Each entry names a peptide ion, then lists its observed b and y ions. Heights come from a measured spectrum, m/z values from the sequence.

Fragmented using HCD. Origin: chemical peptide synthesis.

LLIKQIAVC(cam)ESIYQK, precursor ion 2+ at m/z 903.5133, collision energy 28
```
147.113   21 "y1",
227.175   70 "b2",
275.171   24 "y2",
340.259   21 "b3",
438.235   50 "y3",
468.354   15 "b4",
551.319   11 "y4",
596.413   48 "b5",
638.351   21 "y5",
709.497   42 "b6",
733.887   62 "y12^2+",
767.393   17 "y6",
780.534   25 "b7",
790.429   38 "y13^2+",
879.603   30 "b8",
927.424   62 "y7",
1026.492   44 "y8",
1097.530   100 "y9",
1168.676   10 "b10",
1210.614   51 "y10",
1255.708   7 "b11",
1338.672   63 "y11",
1466.767   27 "y12",
1531.855   10 "b13",
1579.851   9 "y13"
```

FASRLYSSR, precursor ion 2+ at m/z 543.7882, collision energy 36
```
175.119   100 "y1",
219.113   58 "b2",
262.151   12 "y2",
306.145   5 "b3",
349.183   27 "y3",
391.219   9 "y6^2+",
434.735   16 "y7^2+",
462.246   31 "b4",
470.254   11 "y8^2+",
512.246   70 "y4",
575.330   11 "b5",
625.330   98 "y5",
738.393   23 "b6",
825.425   30 "b7",
868.464   9 "y7",
912.457   30 "b8"
```

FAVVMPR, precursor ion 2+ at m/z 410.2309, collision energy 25
```
175.119   2 "y1",
219.113   59 "b2",
272.172   8 "y2",
301.178   6 "y5^2+",
318.181   11 "b3",
403.212   36 "y3",
502.281   75 "y4",
601.349   100 "y5",
672.386   33 "y6"
```

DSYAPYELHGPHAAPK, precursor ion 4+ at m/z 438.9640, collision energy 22
```
203.066   7 "b2",
244.166   2 "y2",
339.190   2 "y7^2+",
366.130   3 "b3",
407.212   2 "y11^3+",
407.720   2 "y8^2+",
437.167   1 "b4",
439.563   100 "y12^3+",
463.242   33 "y13^3+",
464.262   3 "y9^2+",
517.597   5 "y14^3+",
528.783   4 "y10^2+",
610.315   9 "y11^2+",
658.841   26 "y12^2+",
677.373   2 "y7",
694.359   3 "y13^2+"
```

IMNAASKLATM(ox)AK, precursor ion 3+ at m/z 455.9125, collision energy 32
```
147.113   15 "y1",
218.150   14 "y2",
245.132   32 "b2",
365.185   17 "y3",
389.728   3 "y7^2+",
433.244   5 "y8^2+",
466.233   48 "y4",
468.763   5 "y9^2+",
504.281   16 "y10^2+",
537.270   100 "y5",
561.303   11 "y11^2+",
626.823   4 "y12^2+",
650.354   91 "y6",
716.376   6 "b7",
778.449   2 "y7",
865.481   3 "y8",
936.518   2 "y9",
1007.555   2 "y10",
1121.598   2 "y11"
```